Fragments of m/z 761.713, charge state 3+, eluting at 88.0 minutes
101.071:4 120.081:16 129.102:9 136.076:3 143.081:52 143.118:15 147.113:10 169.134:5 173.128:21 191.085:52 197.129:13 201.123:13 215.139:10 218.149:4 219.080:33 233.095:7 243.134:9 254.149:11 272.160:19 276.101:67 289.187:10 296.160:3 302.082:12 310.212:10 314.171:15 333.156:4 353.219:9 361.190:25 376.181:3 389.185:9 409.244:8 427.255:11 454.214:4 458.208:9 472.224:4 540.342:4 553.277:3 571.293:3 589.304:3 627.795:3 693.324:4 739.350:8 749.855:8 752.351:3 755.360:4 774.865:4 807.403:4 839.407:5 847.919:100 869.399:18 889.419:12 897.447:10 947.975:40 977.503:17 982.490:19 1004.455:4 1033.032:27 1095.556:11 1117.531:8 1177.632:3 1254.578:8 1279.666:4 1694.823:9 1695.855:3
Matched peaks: 147.113 [y1+], 218.149 [y2+], 289.187 [y3+], 752.351 [y7+], 889.419 [y8+], 1004.455 [y9+], 1117.531 [y10+], 1254.578 [y11+], 627.795 [y11++], 693.324 [y12++], 749.855 [y13++], 1694.823 [y15+], 847.919 [y15++], 897.447 [y16++], 947.975 [y17++], 1033.032 [y19++], 219.080 [b2+], 276.101 [b3+], 389.185 [b4+], 589.304 [b6+], 1279.666 [b12+], 129.102 [y1-H2O+], 201.123 [y2-NH3+], 272.160 [y3-NH3+], 839.407 [y15-NH3++], 472.224 [b5-H2O+], 571.293 [b6-H2O+], 191.085 [a2+], 361.190 [a4+], 143.081 [internal-AA], 169.134 [internal-VP-CO], 197.129 [internal-VP], 215.139 [internal-IT], 310.212 [internal-PVI], 136.076 [imm. Y]
Call: SMGITVPVIMHLDHGNYEAAK (99%)
Theoretical neutral mass: 2282.1188 Da; Bond coverage: 15 of 20; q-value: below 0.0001; Protein match: Fructose-1,6-bisphosphate aldolase, class II (BSQ49_08535, A0A3Q8CKL4); Residues: 73-93; Neutral mass: 2282.117 Da

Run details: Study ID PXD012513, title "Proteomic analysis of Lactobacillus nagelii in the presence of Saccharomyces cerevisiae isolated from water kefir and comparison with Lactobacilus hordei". The proteins underwent trypsin digestion. The instrument in this experiment was Q Exactive HF; ions were fragmented by HCD.